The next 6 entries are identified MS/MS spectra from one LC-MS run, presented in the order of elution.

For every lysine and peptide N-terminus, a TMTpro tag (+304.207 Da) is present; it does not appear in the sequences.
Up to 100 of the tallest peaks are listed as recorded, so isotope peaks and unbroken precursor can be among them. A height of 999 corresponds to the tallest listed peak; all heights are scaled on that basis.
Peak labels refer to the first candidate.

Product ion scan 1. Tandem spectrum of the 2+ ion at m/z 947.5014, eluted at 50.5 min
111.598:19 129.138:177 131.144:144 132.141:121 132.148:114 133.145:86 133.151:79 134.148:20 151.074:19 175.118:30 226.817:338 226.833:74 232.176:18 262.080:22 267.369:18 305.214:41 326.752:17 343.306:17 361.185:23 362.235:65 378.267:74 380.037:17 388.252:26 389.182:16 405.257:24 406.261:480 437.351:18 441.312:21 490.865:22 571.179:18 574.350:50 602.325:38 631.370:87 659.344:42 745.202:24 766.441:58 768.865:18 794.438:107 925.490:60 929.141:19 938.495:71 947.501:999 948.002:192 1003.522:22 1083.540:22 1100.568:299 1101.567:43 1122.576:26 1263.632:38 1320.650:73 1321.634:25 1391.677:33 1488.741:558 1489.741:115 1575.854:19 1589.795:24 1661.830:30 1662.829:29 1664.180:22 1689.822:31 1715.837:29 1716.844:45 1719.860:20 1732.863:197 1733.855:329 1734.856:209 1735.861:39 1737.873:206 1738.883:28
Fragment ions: y1 = 175.118; y6 = 602.325; y7 = 659.344; y11 = 1003.522; y12 = 1100.568; y13 = 1263.632; y14 = 1320.650; y15 = 1391.677; y16 = 1488.741; b1 = 406.261; b3 = 574.350; b4 = 631.370; b5 = 794.438; b9 = 1122.576; y12-NH3 = 1083.540; a1 = 378.267; a5 = 766.441; precursor-H2O 2+ = 938.495; precursor 2+ = 947.501; internal PAGY = 389.182; intact tag = 305.214; tag reporter = 129.138; tag reporter = 131.144; tag reporter = 132.141; tag reporter = 132.148; tag reporter = 133.145; tag reporter = 133.151; tag reporter = 134.148; precursor 2+ iso1 = 948.002; y12 iso1 = 1101.567; y16 iso1 = 1489.741
Sequence: TPAGYPSGSLGPTTAGR (confidence 99%)
Modifications: only the fixed ones
Mass error: -1.8 ppm

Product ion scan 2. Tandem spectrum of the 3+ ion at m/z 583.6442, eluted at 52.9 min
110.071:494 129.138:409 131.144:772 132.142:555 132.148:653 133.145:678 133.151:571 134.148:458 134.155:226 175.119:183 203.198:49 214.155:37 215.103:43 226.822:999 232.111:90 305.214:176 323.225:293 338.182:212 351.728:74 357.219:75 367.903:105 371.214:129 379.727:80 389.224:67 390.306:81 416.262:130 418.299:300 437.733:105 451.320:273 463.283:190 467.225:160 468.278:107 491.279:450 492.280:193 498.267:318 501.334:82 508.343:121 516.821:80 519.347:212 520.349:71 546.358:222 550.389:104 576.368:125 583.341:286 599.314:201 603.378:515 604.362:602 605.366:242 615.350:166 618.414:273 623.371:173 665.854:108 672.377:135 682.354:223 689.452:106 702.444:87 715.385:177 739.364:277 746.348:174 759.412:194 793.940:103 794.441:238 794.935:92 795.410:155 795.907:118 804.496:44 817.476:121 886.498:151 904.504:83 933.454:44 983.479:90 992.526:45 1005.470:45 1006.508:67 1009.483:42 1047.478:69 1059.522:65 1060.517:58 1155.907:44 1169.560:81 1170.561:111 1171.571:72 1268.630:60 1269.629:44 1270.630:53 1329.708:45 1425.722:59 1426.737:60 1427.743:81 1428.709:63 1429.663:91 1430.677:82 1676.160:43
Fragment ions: y1 = 175.119; y4 = 498.267; y5 = 599.314; y6 = 746.348; y9 = 1047.478; b1 = 418.299; b2 = 546.358; b3 = 603.378; b4 = 702.444; b5 = 817.476; b6 = 904.504; y6-CH4SO = 682.354; y9-CH4SO = 983.479; b6-H2O = 886.498; b11-H2O = 1427.743; a1 = 390.306; intact tag = 305.214; tag reporter = 129.138; tag reporter = 131.144; tag reporter = 132.142; tag reporter = 132.148; tag reporter = 133.145; tag reporter = 133.151; tag reporter = 134.148; tag reporter = 134.155
Sequence: LQGVDSVM(ox)TPPER (confidence 99%)
Modifications: oxidation on M8
Mass error: +0.5 ppm
Apparently also in the isolation window: ITVAGGGESGQAGAIR [z=3] - y4 = 416.262; b2 = 519.347; b3 = 618.414; y7 = 672.377; b4 = 689.452; y8 = 759.412; y12 = 1059.522

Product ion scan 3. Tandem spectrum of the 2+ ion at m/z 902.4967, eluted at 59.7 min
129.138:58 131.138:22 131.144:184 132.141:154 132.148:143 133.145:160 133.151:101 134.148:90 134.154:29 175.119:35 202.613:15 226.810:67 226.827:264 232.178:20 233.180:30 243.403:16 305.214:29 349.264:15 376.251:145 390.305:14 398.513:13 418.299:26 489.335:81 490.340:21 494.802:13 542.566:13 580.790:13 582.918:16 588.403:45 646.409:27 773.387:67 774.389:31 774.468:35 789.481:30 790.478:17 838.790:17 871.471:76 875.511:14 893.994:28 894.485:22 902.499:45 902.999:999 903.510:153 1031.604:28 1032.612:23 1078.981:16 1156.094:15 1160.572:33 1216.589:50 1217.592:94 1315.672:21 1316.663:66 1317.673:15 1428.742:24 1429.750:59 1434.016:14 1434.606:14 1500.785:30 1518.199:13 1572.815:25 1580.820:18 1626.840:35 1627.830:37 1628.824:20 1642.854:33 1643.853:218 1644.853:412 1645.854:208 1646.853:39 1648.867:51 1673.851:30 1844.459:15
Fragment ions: y1 = 175.119; y7 = 773.387; y12 = 1216.589; y14 = 1428.742; b1 = 376.251; b2 = 489.335; b3 = 588.403; b6 = 789.481; b8 = 1031.604; precursor 2+ = 902.499; intact tag = 305.214; tag reporter = 129.138; tag reporter = 131.138; tag reporter = 131.144; tag reporter = 132.141; tag reporter = 132.148; tag reporter = 133.145; tag reporter = 133.151; tag reporter = 134.148; tag reporter = 134.154; b2 iso1 = 490.340; y7 iso1 = 774.389; b6 iso1 = 790.478; b8 iso1 = 1032.612
Sequence: ALVGSGIEAQVNGER (confidence 90%)
Modifications: only the fixed ones
Mass error: -1.3 ppm

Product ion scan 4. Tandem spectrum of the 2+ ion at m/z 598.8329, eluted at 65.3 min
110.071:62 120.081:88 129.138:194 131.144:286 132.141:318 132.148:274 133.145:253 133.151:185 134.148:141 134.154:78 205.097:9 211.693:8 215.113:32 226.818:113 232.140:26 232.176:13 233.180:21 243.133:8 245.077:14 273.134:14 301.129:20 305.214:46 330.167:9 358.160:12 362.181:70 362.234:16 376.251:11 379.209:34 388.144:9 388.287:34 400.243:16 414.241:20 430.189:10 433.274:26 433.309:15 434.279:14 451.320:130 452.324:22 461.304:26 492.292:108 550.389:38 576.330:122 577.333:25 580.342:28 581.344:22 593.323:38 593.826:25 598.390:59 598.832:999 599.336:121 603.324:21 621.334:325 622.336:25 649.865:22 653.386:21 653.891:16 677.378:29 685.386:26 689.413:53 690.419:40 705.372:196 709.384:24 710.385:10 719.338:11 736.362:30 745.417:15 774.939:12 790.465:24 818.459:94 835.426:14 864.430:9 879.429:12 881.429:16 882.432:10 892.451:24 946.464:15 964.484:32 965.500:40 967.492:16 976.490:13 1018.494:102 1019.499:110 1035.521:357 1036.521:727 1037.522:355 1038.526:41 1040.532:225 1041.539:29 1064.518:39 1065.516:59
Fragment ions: y2 = 232.140; y3 = 379.209; y4 = 492.292; y5 = 621.334; y6 = 736.362; y7 = 835.426; b1 = 362.234; b2 = 461.304; b3 = 576.330; b4 = 705.372; b5 = 818.459; y2-NH3 = 215.113; y3-NH3 = 362.181; y5-H2O = 603.324; y6-NH3 = 719.338; a2 = 433.309; a4 = 677.378; a5 = 790.465; precursor 2+ = 598.832; internal DEI = 358.160; imm(F) = 120.081; intact tag = 305.214; tag reporter = 129.138; tag reporter = 131.144; tag reporter = 132.141; tag reporter = 132.148; tag reporter = 133.145; tag reporter = 133.151; tag reporter = 134.148; tag reporter = 134.154; b3 iso1 = 577.333; precursor 2+ iso1 = 599.336; y5 iso1 = 622.336
Sequence: GVDEIFGR (confidence 99%)
Modifications: only the fixed ones
Mass error: -0.8 ppm

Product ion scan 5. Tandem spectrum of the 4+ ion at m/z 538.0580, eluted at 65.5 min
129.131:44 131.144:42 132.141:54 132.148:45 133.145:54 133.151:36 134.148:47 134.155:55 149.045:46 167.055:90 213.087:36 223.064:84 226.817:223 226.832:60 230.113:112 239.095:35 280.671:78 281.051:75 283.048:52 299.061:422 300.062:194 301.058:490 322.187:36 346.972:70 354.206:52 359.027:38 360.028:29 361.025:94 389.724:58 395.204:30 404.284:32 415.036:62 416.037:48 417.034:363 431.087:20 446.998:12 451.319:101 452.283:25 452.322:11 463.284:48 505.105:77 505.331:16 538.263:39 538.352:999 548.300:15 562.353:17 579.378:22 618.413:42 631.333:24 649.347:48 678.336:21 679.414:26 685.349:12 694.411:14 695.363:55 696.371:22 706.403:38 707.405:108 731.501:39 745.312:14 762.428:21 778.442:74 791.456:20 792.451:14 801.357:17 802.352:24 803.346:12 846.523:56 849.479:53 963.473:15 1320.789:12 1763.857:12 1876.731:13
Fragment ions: y1 = 451.319; y2 = 579.378; y3 = 694.411; y4 = 791.456; b2 = 548.300; b3 = 649.347; b4 = 762.428; y2-NH3 = 562.353; y13-H2O 2+ = 849.479; b3-H2O = 631.333; tag reporter = 129.131; tag reporter = 131.144; tag reporter = 132.141; tag reporter = 132.148; tag reporter = 133.145; tag reporter = 133.151; tag reporter = 134.148; tag reporter = 134.155; y1 iso1 = 452.322
Sequence: ENTLQQAVGLPDQK (confidence 90%)
Modifications: only the fixed ones
Mass error: -0.3 ppm

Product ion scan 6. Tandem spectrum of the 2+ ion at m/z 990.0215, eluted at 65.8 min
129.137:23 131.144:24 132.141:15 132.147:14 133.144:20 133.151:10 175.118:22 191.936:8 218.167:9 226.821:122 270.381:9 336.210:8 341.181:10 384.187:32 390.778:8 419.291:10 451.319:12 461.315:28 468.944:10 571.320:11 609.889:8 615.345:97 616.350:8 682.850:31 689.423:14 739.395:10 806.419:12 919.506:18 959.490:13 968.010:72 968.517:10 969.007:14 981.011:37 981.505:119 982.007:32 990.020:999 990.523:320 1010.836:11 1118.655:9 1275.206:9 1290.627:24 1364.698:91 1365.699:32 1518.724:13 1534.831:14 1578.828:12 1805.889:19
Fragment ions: y1 = 175.118; y5 = 615.345; y12 = 1290.627; y14 = 1518.724; b1 = 461.315; b3 = 689.423; b10 = 1364.698; b10 2+ = 682.850; b11 2+ = 739.395; b12 = 1578.828; y3-NH3 = 384.187; precursor-H2O 2+ = 981.011; precursor-NH3 2+ = 981.505; precursor 2+ = 990.020; tag reporter = 129.137; tag reporter = 131.144; tag reporter = 132.141; tag reporter = 132.147; tag reporter = 133.144; tag reporter = 133.151; y5 iso1 = 616.350; precursor-NH3 2+ iso1 = 982.007; precursor 2+ iso1 = 990.523; b10 iso1 = 1365.699
Sequence: RVEAVMAGMDITPER (confidence 90%)
Modifications: only the fixed ones
Mass error: -0.8 ppm

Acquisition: Proteins were subjected to digestion with trypsin. Note that the instrument was Orbitrap Fusion Lumos.